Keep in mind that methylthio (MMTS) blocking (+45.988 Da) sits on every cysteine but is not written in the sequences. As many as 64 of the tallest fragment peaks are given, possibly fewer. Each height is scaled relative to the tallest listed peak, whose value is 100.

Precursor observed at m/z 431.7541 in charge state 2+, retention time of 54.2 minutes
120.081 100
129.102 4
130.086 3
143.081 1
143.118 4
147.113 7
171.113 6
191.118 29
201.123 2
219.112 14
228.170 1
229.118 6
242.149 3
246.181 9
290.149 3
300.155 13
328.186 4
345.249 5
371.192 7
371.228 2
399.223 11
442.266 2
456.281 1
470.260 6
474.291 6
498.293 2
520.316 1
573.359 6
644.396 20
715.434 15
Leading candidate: FAAVEVVK
How sure: 99%
Mods: none; Formula: C41H67N9O11; Calculated mass: 861.4960 Da; Error: -2.7 ppm; Matched intensity: 96%; Bond coverage: 7 of 7; Taxon: Marchantia polymorpha; Order not shown by the fragments: none
Identified fragments:
120.081 100 imm. F
129.102 4 y(1)-18
130.086 3 y(1)-17
143.081 1 internal AA
143.118 4 internal AV-28
147.113 7 y(1)
171.113 6 internal AV
191.118 29 a(2)
201.123 2 internal VE-28
219.112 14 b(2)
228.170 1 y(2)-18
229.118 6 internal VE
242.149 3 internal AAV
246.181 9 y(2)
290.149 3 b(3)
300.155 13 internal AVE
328.186 4 internal VEV
345.249 5 y(3)
371.192 7 internal AAVE
371.228 2 ?
399.223 11 internal AVEV
442.266 2 ?
456.281 1 y(4)-18
470.260 6 ?
474.291 6 y(4)
498.293 2 ?
520.316 1 ?
573.359 6 y(5)
644.396 20 y(6)
715.434 15 y(7)

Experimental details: The sample was taken from Marchantia polymorpha. Protein cleavage by trypsin. Data were collected with HCD fragmentation on Orbitrap Exploris 480.